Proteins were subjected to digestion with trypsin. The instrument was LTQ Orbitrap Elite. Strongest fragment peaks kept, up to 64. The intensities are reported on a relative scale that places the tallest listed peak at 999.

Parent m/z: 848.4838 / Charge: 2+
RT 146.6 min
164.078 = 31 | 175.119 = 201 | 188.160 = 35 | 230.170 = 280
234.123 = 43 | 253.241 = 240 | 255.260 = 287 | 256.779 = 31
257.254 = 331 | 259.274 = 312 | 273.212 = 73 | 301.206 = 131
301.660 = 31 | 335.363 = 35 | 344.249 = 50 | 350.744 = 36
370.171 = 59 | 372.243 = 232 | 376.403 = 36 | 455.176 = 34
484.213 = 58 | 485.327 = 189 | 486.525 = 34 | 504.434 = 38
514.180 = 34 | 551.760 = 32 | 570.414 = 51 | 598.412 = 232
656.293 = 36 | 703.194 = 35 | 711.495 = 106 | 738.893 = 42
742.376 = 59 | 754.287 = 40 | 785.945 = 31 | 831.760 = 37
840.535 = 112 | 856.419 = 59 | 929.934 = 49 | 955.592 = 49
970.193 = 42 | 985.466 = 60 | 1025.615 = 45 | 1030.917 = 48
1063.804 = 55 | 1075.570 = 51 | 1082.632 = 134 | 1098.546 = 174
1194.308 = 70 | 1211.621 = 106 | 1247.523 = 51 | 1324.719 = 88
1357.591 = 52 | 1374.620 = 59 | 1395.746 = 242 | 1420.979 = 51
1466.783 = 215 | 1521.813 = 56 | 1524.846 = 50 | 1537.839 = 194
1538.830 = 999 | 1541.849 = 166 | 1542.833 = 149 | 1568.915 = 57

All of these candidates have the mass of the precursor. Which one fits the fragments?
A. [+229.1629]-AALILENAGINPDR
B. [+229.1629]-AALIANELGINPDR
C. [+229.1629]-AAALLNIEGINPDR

A
Number of matched b and y ions: 16 for A, 11 for B and 7 for C.

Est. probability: 99%
Annotation: tag ion 230.170, y13 1395.746, b2 372.243, b4 598.412, y1 175.119, b3 485.327, y10 1098.546, b9 1082.632, b1 301.206, b6 840.535, b5 711.495, y11 1211.621, y12 1324.719, a1 273.212, y9 985.466, y3-NH3 370.171, y7 742.376, y8 856.419, y4-NH3 484.213, a4 570.414, a2 344.249, b8 1025.615